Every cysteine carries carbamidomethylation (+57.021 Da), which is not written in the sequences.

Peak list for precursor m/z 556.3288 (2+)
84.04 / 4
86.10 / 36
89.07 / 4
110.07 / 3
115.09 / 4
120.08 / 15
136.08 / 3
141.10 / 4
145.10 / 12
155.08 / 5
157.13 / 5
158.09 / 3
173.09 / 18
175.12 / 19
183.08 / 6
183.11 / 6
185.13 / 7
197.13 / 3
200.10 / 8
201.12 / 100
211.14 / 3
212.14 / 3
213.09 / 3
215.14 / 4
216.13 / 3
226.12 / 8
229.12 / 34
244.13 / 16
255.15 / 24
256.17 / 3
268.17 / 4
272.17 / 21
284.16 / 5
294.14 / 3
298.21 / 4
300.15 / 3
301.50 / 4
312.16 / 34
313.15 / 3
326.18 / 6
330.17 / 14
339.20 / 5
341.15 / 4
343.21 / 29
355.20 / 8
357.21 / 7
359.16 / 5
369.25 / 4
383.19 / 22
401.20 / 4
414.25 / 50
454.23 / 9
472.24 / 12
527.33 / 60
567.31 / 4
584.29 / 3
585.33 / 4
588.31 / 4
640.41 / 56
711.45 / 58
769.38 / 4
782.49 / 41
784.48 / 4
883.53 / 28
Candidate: DLTAALLAAPR [99%]
PTMs: none
Theoretical neutral mass: 1110.6397 Da
Precursor error: +3.0 ppm
Share of listed intensity explained: 86%
Cleavages seen: 9 of 10
Measured neutral mass: 1110.643 Da
Order taken from the database: D1-L2
Peak assignments: y1 (175.12), y2 (272.17), y3 (343.21), y4 (414.25), y5 (527.33), y6 (640.41), y7 (711.45), y8 (782.49), y9 (883.53), b2 (229.12), b3 (330.17), b4 (401.20), b5 (472.24), b6 (585.33), y1-NH3 (158.09), y2-NH3 (255.15), y3-NH3 (326.18), b3-H2O (312.16), b4-H2O (383.19), b5-H2O (454.23), b6-H2O (567.31), a2 (201.12), internal-TA-CO (145.10), internal-TA-H2O (155.08), internal-AL-CO (157.13), internal-TA (173.09), internal-AL (185.13), internal-LT-H2O (197.13), internal-LT (215.14), internal-TAA-H2O (226.12), internal-TAA (244.13), internal-AAL (256.17), internal-ALL (298.21), internal-LTAA (357.21), internal-AALL (369.25), L/I immonium (86.10)

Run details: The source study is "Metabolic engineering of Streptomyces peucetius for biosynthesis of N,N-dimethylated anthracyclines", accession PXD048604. Species sampled: Streptomyces peucetius subsp. caesius. The digestion used trypsin. Instrument = Q Exactive HF; fragmentation = HCD.